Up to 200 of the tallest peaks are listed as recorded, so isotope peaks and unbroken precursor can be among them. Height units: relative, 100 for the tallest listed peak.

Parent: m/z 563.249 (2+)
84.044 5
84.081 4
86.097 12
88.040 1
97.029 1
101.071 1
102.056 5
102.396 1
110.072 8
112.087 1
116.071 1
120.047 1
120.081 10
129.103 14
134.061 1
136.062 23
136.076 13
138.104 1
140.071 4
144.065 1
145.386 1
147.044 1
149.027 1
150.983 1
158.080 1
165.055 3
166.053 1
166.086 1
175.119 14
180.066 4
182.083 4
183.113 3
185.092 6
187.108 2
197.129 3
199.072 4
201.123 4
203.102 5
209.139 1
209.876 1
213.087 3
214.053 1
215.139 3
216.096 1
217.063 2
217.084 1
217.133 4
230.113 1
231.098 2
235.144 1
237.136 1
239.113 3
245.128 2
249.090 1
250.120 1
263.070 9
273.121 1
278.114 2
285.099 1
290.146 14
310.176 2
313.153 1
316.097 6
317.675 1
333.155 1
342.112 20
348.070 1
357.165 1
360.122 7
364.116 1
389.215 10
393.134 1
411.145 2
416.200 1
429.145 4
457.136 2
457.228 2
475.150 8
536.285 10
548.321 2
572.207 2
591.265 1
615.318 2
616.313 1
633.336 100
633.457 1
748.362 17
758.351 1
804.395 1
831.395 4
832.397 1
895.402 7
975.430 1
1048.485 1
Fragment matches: 175.119 is y1 +R, 290.146 is y2 +D, 389.215 is y3 +V, 536.285 is y4 +F, 633.336 is y5 +P, 748.362 is y6 +D, 895.402 is y7 +M[Oxidation], 231.098 is b2 +ET, 273.121 is y2-NH3, 616.313 is y5-NH3, 831.395 is y7-CH4SO, 213.087 is b2-H2O, 360.122 is b3-H2O, 475.150 is b4-H2O, 572.207 is b5-H2O, 102.056 is a1, 203.102 is a2, 217.133 is internal-PF-CO, 245.128 is internal-PF, 249.090 is internal-TM[Oxidation], 263.070 is internal-M[Oxidation]D, 364.116 is internal-TM[Oxidation]D, 84.044 is Imm-E-H2O, 88.040 is Imm-D, 112.087 is Imm-R-NH3, 120.081 is Imm-F, 832.397 is y7-CH4SO isotope
Peptide matches:
- ETM[Oxidation]DPFVDR, 99%
Chemical formula: C47H72N12O18S
Monoisotopic mass: 1124.4808 Da
Bond coverage: 7 of 8
Protein's organism: Homo sapiens

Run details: Species: Homo sapiens. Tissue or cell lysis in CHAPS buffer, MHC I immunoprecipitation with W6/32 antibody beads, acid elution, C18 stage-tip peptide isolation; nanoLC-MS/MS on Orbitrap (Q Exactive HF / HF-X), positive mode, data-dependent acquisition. The experiment did not involve protease digestion of the sample.